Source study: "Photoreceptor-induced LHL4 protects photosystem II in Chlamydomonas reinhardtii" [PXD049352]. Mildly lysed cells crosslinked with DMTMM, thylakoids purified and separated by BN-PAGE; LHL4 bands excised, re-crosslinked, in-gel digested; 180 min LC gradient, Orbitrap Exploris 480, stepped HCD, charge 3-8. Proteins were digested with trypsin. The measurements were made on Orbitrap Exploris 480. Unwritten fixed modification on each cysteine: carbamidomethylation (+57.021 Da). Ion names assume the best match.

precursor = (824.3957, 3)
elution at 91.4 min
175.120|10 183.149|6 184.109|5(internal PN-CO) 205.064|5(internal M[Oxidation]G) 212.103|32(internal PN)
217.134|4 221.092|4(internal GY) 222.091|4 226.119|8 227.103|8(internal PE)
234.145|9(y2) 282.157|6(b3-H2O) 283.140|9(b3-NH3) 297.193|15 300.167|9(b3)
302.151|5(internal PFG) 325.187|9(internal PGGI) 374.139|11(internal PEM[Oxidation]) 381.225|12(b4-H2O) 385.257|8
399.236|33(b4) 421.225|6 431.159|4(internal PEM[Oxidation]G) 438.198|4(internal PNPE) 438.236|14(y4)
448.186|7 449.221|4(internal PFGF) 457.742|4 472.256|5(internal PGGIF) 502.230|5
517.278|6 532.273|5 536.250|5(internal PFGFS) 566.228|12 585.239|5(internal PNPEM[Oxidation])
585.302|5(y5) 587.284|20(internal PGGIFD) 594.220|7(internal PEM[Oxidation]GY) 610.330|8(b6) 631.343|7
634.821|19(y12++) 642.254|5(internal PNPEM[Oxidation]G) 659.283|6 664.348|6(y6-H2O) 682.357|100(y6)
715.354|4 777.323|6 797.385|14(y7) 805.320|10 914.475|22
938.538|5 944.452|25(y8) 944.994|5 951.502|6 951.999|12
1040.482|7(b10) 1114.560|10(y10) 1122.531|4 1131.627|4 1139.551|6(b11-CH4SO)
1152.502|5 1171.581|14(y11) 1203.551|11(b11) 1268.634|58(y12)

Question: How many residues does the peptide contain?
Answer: Length: 23 residues.

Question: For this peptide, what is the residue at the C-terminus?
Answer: Lysine, i.e. K.

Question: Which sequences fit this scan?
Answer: GNKVPNPEM[Oxidation]GYPGGIFDPFGFSK - confident, 99%

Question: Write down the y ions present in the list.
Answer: y2, y4, y5, y6, y7, y8, y10, y11 and y12.